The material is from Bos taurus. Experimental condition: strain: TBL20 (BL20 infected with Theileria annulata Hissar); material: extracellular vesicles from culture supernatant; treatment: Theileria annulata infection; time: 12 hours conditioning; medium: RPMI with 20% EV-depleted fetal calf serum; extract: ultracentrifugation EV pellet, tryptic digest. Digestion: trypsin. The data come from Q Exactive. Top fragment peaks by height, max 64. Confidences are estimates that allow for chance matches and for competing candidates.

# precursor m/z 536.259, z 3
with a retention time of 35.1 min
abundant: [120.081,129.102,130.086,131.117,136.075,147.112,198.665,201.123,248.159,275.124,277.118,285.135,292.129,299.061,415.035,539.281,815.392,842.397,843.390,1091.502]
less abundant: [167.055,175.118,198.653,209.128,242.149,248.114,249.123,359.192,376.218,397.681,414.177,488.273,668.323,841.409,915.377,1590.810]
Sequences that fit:
- LQHHFEFEYQTK	0.99
Explained intensity: 58%
Bond coverage: 8 of 11
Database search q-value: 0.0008
From protein: Asparagine synthetase [glutamine-hydrolyzing] (ASNS, Q1LZA3)
Protein's organism: Bos taurus
Peak labels:
120.081,imm. F
129.102,y1-18
130.086,y1-17
136.075,imm. Y
147.112,y1
242.149,b2
248.159,y2
249.123,internal FE-28
275.124,internal HH
277.118,internal FE
285.135,internal HF
292.129,internal YQ
359.192,y3-17
376.218,y3
414.177,internal HFE
539.281,y4
668.323,y5
815.392,y6
1091.502,y8